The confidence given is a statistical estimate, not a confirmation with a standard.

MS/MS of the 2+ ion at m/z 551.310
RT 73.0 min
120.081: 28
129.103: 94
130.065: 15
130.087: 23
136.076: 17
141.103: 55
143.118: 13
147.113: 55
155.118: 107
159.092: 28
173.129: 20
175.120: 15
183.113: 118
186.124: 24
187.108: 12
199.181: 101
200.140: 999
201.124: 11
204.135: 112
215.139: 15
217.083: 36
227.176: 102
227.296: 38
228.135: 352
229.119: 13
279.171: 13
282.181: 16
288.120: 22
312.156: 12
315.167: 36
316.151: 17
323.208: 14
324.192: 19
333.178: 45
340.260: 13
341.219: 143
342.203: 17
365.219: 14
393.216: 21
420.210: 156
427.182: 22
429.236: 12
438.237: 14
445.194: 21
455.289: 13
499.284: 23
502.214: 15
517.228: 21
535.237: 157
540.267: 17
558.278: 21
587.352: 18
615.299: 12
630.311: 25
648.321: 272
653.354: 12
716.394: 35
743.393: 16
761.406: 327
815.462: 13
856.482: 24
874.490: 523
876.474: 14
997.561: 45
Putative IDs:
  NILLLDSEGK, probability 99%
PTMs: none
Molecular formula: C48H84N12O17
Theoretical neutral mass: 1100.6077 Da
Matched intensity: 82%
Cleavages seen: 8 of 9
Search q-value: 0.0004
Measured neutral mass: 1100.605 Da
Residues whose order the peaks leave open: N1-I2
Annotated peaks: 129.103 y1-H2O | 130.087 y1-NH3 | 147.113 y1 | 186.124 y2-H2O | 187.108 y2-NH3 | 199.181 internal IL-CO | 200.140 a2 | 201.124 internal LD-CO | 204.135 y2 | 217.083 internal SE | 227.176 internal IL | 228.135 b2 | 229.119 internal LD | 315.167 y3-H2O | 316.151 y3-NH3 | 323.208 b3-H2O | 324.192 b3-NH3 | 333.178 y3 | 340.260 internal ILL | 341.219 b3 | 342.203 internal LLD | 420.210 y4 | 429.236 y8-NH3^2 | 445.194 internal LDSE | 455.289 internal LLLD | 517.228 y5-H2O | 535.237 y5 | 630.311 y6-H2O | 648.321 y6 | 743.393 y7-H2O | 761.406 y7 | 856.482 y8-H2O | 874.490 y8

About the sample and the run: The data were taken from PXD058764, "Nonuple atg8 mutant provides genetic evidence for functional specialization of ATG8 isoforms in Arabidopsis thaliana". This sample is of Arabidopsis thaliana origin. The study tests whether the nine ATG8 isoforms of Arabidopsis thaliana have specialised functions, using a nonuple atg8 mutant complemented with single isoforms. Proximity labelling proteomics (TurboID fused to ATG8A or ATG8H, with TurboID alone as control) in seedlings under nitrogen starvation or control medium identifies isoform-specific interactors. Conditions of this sample: strain: Col-0; material: seedlings, 7-day-old; extract: streptavidin pull-down of biotinylated proteins, on-bead trypsin digest. Digestion of the proteins employed trypsin. The mass spectrometer used was Orbitrap Exploris 480, with HCD as the fragmentation method.